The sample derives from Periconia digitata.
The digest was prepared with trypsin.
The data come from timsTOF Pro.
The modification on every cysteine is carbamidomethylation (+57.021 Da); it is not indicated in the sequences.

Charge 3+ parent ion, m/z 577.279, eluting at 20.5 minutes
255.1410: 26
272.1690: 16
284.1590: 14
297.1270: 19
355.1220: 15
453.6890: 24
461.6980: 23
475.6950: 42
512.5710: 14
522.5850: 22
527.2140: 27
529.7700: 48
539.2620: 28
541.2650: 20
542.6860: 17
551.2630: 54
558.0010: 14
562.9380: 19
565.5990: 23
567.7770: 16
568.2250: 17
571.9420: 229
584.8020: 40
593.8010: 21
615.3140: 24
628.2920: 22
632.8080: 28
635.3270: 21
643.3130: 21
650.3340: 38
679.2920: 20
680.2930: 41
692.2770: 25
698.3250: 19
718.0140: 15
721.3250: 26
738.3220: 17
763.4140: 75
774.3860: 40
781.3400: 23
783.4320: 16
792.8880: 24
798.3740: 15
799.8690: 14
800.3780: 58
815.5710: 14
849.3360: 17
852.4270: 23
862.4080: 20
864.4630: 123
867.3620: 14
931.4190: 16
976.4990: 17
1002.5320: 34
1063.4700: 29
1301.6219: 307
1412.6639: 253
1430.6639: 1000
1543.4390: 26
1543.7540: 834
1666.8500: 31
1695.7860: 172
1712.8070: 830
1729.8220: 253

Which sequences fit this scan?
WIEDQGHTLVTTSDK
Confidence: confident

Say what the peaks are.
- a2, 272.1690
- b8-NH3²⁺, 475.6950
- y10²⁺, 529.7700
- y5, 551.2630
- y11-H2O²⁺, 584.8020
- y11²⁺, 593.8010
- y6, 650.3340
- y7, 763.4140
- b7-NH3, 849.3360
- y8, 864.4630
- b9-NH3, 1063.4700
- y12, 1301.6219
- y13-H2O, 1412.6639
- y13, 1430.6639
- y14, 1543.7540
- p, 1729.8220

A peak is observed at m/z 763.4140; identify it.
m/z 763.4140 = y7; the last 7 residues (LVTTSDK), charge 1+.

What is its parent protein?
Formate dehydrogenase (PDIGIT_LOCUS6653, A0A9W4XM58), residues 34 to 48.

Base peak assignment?
The signal at m/z 1430.6639 is annotated y13: the last 13 residues (EDQGHTLVTTSDK), charge 1+.